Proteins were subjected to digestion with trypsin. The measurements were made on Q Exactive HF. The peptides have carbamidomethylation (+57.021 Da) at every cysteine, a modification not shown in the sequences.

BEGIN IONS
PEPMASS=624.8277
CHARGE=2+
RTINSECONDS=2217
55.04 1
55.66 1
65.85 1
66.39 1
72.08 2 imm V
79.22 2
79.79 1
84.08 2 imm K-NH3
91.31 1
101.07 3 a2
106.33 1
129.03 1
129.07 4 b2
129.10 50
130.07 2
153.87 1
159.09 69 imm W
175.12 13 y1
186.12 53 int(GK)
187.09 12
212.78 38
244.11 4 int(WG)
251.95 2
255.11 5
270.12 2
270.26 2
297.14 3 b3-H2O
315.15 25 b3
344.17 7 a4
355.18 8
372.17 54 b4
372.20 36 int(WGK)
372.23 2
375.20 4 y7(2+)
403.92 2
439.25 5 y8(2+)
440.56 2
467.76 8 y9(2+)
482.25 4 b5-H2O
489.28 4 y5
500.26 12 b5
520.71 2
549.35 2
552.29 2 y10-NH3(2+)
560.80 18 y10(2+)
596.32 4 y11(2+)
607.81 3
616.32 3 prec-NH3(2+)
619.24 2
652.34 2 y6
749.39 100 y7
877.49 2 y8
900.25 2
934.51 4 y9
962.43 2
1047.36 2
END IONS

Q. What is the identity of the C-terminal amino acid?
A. Arginine (R).

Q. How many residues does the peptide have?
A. The peptide is 12 residues long.

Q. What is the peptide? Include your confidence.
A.
#1 GAWGKPYGSVAR | 99%

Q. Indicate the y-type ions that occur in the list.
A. y1, y5, y6, y7, y8, y9, y10 and y11.

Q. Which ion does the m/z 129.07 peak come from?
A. m/z 129.07 is b2: the first 2 residues (GA), charge 1+.

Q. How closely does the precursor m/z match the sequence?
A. The m/z calculates to 624.8278, so the error is -0.2 ppm.

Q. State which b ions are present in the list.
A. b2, b3, b4 and b5.